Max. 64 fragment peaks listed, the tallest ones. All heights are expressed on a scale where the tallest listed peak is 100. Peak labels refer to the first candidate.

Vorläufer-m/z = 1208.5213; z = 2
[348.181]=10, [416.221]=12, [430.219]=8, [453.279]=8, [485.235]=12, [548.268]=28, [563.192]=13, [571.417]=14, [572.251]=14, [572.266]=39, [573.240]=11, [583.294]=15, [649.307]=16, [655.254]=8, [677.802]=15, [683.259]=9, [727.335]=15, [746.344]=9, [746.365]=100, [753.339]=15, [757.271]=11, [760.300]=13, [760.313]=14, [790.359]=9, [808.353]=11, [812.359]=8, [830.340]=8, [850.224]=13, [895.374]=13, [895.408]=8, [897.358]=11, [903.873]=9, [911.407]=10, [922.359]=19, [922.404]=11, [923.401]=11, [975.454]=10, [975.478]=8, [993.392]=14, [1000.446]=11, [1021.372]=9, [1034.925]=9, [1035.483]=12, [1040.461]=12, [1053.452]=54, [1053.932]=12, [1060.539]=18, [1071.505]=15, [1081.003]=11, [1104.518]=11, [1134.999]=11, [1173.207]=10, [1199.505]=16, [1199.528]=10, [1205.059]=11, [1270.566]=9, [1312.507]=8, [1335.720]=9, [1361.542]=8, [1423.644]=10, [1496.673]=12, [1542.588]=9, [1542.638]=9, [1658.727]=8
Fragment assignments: y_4+ (348.181), a_3+ (430.219), y_6+ (548.268), b_4+ (573.240), y_7+ (649.307), y_8+ (746.365), b_7+ (922.359), y_18++ (922.404), y_10+ (975.478), b_8+ (993.392), y_20++ (1053.452), y_11+ (1104.518), y_21++ (1134.999), parent-H2O++ (1199.505), b_11+ (1312.507), y_14+ (1423.644), b_13+ (1542.588)
Top hit: FYFN(+0.98)GEYAGFDETQPTAESGGK (prob. 0.80) / something else (prob. 0.20)

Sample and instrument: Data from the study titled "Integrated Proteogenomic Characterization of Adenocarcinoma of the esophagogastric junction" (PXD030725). The biological material was derived from Homo sapiens. Sample conditions: material: esophagogastric junction tissue. Peptides were generated by digestion with trypsin. Measured on autoflex.